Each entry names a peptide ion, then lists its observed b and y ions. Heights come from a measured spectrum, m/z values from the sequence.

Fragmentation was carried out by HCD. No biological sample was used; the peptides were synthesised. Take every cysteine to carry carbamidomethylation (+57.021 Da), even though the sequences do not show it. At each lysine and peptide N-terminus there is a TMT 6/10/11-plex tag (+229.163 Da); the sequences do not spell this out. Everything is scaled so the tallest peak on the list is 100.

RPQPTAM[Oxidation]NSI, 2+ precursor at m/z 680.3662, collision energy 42
132.102 19 y1
219.134 46 y2
333.177 5 y3
386.271 61 b1
405.245 61 b5^2
440.764 100 b6^2
480.212 1 y4
483.324 11 b2
514.281 38 b7^2
571.303 27 b8^2
611.383 32 b3
614.819 5 b9^2
708.435 1 b4
749.350 1 y7
809.483 18 b5
880.520 30 b6
1027.556 5 b7
1141.599 14 b8

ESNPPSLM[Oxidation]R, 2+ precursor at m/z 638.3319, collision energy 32
175.119 25 y1
359.213 25 b1
560.288 100 b3
716.376 25 y6
841.425 25 b6
954.509 25 b7

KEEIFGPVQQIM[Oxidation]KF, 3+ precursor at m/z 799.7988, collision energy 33
166.086 3 y1
294.218 3 b1^2
335.693 2 y3^2
358.739 12 b2^2
392.235 2 y4^2
423.260 72 b3^2
479.802 48 b4^2
520.294 3 y6^2
523.344 30 y2
553.337 56 b5^2
569.828 1 y7^2
581.847 100 b6^2
587.428 6 b1
618.355 8 y8^2
630.374 37 b7^2
646.865 4 y9^2
670.380 33 y3
679.908 71 b8^2
716.471 6 b2
743.937 71 b9^2
783.464 26 y4
807.966 49 b10^2
845.513 21 b3
864.508 14 b11^2
911.522 19 y5
958.597 28 b4
1039.581 14 y6
1105.666 24 b5
1138.649 2 y7
1162.687 27 b6
1235.702 4 y8
1259.740 2 b7
1292.723 4 y9
1358.808 9 b8
1439.792 3 y10
1486.867 3 b9

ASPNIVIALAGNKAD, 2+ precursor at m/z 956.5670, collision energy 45
301.207 100 b1
388.239 87 b2
562.340 13 y3
599.335 83 b4
676.383 8 y4
712.419 68 b5
733.404 22 y5
804.441 19 y6
811.488 46 b6
917.525 9 y7
924.572 19 b7
988.562 12 y8
995.609 16 b8
1101.646 6 y9
1108.693 5 b9

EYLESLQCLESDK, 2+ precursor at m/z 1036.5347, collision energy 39
359.213 69 b1
376.276 100 y1
491.303 14 y2
522.276 58 b2
578.335 35 y3
635.360 35 b3
707.377 18 y4
764.403 46 b4
820.461 13 y5
851.435 35 b5
964.519 13 b6
980.492 16 y6
1092.578 17 b7
1108.551 9 y7
1221.635 7 y8
1252.608 7 b8
1308.667 11 y9
1365.692 3 b9
1437.709 6 y10
1494.735 4 b10
1550.793 3 y11
1696.794 3 b12
1713.857 2 y12

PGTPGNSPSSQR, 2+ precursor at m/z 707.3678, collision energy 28
175.119 53 y1
384.244 15 b2
485.292 77 b3
574.294 13 y5
661.326 9 y6
753.409 17 b6
832.391 6 y8
840.441 44 b7
929.444 100 y9
1024.526 14 b9
1030.491 12 y10
1087.513 17 y11
1111.558 11 b10
1239.617 27 b11

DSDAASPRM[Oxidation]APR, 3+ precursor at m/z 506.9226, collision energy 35
175.119 12 y1
272.172 7 y2
343.209 12 y3
345.197 8 b1
372.203 4 y6^2
432.229 5 b2
451.237 2 y8^2
486.756 42 y9^2
490.244 4 y4
515.262 10 b8^2
547.256 100 b3
587.785 5 y11^2
588.779 5 b9^2
618.293 46 b4
624.298 6 b10^2
689.330 34 b5
776.362 16 b6

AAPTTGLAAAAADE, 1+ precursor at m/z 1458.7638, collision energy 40
301.207 100 b1
372.244 88 b2
469.297 5 b3
570.345 12 b4
671.393 14 b5
728.414 32 b6
841.498 21 b7
912.535 14 b8
983.572 4 b9
1054.609 2 b10

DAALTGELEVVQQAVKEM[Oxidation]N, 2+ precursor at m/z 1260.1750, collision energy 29
345.197 5 b1
487.271 5 b3
600.355 7 b4
701.403 7 b5
766.397 5 y4
865.465 2 y5
887.467 7 b7
936.502 5 y6
1000.551 7 b8
1056.109 10 b16^2
1064.561 2 y7
1120.631 10 b17^2
1129.594 10 b9
1192.619 5 y8
1194.148 5 b18^2
1228.662 100 b10
1291.688 5 y9
1327.731 7 b11
1455.789 5 b12

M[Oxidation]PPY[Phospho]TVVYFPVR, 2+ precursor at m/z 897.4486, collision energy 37
175.119 34 y1
274.187 2 y2
371.240 38 y3
377.206 100 b1
474.258 2 b2
518.309 24 y4
660.823 18 y10^2
681.372 24 y5
709.349 60 y11^2
780.440 12 y6
879.509 10 y7
915.388 2 b5
980.556 7 y8
1014.457 4 b6
1113.525 3 b7
1223.586 4 y9
1276.589 2 b8
1320.639 15 y10
1417.692 78 y11
1423.657 1 b9

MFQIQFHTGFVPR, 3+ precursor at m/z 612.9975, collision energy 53
175.119 25 y1
272.172 28 y2
361.211 100 b1
371.240 3 y3
508.279 70 b2
518.309 2 y4
575.330 9 y5
636.338 67 b3
676.378 9 y6
749.422 8 b4
813.437 2 y7
877.480 5 b5

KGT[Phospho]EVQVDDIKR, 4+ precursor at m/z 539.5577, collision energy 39
175.119 22 y1
266.692 3 y2^2
294.218 6 b1^2
322.728 11 b2^2
323.234 100 y3^2
380.748 76 y4^2
413.235 2 b3^2
438.261 5 y5^2
487.795 5 y6^2
527.291 5 b5^2
551.825 8 y7^2
591.320 4 b6^2
601.359 9 y8^2
640.854 2 b7^2
661.037 3 b11^3
665.880 6 y9^2
698.368 4 b8^2
755.881 3 b9^2
756.387 2 y10^2
875.515 1 y5

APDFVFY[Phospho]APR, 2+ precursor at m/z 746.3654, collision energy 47
175.119 63 y1
272.172 76 y2
301.207 93 b1
343.209 25 y3
398.260 3 b2
513.287 100 b3
586.238 12 y4
660.355 60 b4
733.307 16 y5
759.424 35 b5
832.375 7 y6
906.492 9 b6
979.444 21 y7
1094.471 4 y8
1191.523 6 y9

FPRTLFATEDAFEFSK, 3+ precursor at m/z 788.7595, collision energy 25
376.276 33 y1
463.308 33 y2
610.376 44 y3
646.864 22 b9^2
704.377 100 b10^2
739.419 44 y4
739.896 33 b11^2
813.430 44 b12^2
877.951 67 b13^2
886.487 22 y5
951.485 22 b14^2
957.524 33 y6
994.520 11 y15^2
995.001 22 b15^2
1072.551 11 y7